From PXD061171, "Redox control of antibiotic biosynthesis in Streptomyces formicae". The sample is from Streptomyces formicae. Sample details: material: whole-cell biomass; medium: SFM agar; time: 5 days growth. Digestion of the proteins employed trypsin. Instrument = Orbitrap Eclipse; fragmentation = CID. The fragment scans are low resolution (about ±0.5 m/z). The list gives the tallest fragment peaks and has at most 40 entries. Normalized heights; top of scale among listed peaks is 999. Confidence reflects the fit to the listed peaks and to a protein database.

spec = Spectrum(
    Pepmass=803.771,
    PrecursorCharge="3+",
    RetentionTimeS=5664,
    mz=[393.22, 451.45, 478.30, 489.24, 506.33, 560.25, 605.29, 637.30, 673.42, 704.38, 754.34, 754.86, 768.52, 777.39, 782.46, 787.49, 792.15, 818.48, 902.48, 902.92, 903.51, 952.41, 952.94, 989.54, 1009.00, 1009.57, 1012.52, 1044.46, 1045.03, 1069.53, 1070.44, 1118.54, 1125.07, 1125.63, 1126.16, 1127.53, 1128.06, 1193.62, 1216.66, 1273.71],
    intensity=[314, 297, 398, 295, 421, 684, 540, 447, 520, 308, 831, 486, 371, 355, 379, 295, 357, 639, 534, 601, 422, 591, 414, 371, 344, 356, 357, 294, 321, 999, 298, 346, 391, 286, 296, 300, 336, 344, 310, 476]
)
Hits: {"(+304.21)-IAALNDSFGFGGHNVVLAFR": 0.99}
Modifications: a TMTpro tag on the N-terminus
Formula: C105[13C]7H170N28[15N]2O29
Backbone bonds with an ion: 15 of 19
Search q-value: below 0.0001
Source protein: 3-oxoacyl-[acyl-carrier-protein] synthase 2 (KY5_2468, A0A291Q7I7)
Taxon: Streptomyces formicae
Precursor neutral mass: 2408.291 Da
Order taken from the database: I1-A3, G12-H13, F19-R20
Matched peaks:
  393.22 y3
  489.24 b2 or y4-17
  506.33 y4
  560.25 b3
  605.29 y5
  637.30 y12(2+)
  673.42 b4
  704.38 y6
  754.34 y14(2+)
  787.49 b5
  818.48 y7
  902.48 b6
  902.92 b15(2+)
  952.41 b16(2+)
  989.54 b7
  1009.00 b17(2+)
  1012.52 y9
  1045.03 b18(2+)
  1069.53 y10
  1070.44 y10 iso1
  1118.54 b19(2+) or b8-18
  1193.62 b9
  1216.66 y11
  1273.71 y12